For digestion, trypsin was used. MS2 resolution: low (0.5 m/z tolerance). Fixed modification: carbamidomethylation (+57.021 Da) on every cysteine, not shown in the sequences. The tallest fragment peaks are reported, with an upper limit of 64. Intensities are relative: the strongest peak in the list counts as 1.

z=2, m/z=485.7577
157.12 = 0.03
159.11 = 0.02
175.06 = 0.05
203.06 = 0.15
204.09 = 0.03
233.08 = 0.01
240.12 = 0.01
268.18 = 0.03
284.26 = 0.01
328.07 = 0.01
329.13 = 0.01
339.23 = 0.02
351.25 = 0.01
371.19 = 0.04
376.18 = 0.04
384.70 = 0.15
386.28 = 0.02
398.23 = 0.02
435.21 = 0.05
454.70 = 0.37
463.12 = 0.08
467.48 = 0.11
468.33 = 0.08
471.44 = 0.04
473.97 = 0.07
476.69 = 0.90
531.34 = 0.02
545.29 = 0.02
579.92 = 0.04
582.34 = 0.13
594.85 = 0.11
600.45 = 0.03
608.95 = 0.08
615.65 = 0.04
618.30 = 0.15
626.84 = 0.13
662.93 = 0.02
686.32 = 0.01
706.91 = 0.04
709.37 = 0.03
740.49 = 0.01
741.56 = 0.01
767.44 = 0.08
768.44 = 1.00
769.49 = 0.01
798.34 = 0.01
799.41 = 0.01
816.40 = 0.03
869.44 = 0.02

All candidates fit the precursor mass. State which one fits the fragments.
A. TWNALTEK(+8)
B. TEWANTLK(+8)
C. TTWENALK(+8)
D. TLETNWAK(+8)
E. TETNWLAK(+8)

The answer is C, TTWENALK(+8).

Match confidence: firm
Fragment matches:
m/z 175.06: a2
m/z 203.06: b2
m/z 268.18: y2
m/z 371.19: b3-H2O
m/z 384.70: y6(2+)
m/z 476.69: prec-H2O(2+)
m/z 582.34: y5
m/z 768.44: y6
m/z 769.49: y6+i
m/z 816.40: b7
m/z 869.44: y7